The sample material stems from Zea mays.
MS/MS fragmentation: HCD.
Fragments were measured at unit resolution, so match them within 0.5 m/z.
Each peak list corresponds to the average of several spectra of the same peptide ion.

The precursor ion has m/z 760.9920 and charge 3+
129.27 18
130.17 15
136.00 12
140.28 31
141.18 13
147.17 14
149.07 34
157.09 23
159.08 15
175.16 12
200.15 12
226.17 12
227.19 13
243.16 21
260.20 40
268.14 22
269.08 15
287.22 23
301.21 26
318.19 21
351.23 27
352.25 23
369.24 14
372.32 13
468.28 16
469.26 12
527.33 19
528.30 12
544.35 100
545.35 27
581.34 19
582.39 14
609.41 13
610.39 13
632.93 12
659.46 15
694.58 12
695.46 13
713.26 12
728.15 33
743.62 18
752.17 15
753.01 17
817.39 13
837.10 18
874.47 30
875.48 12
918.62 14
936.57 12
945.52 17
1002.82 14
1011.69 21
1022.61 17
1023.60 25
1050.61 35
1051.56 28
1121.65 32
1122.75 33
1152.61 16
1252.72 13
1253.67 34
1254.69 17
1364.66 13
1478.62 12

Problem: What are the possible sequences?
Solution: MQWYAFHNEEAGGTDPENGK, probability 0.99

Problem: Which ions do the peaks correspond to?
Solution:
immonium Y 136.00
y1 147.17
immonium W 159.08
b2-NH3 243.16
b2 260.20
y3-NH3 301.21
y3 318.19
y5-NH3 527.33
y5 544.35
y5+i 545.35
a4 581.34
b4 609.41
y6 or y13(2+) 659.46
b11-H2O(2+) 695.46
y14(2+) 728.15
y8 817.39
y16(2+) 837.10
y9 874.47
y9+i 875.48
y17(2+) 918.62
y10 945.52
y18(2+) 1011.69
a8 1050.61

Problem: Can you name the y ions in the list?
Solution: y1, y3, y5, y8, y9, y10, y14, y16, y17 and y18.

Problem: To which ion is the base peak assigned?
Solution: At m/z 544.35 the ion is y5, which denotes the last 5 residues (PENGK), charge 1+.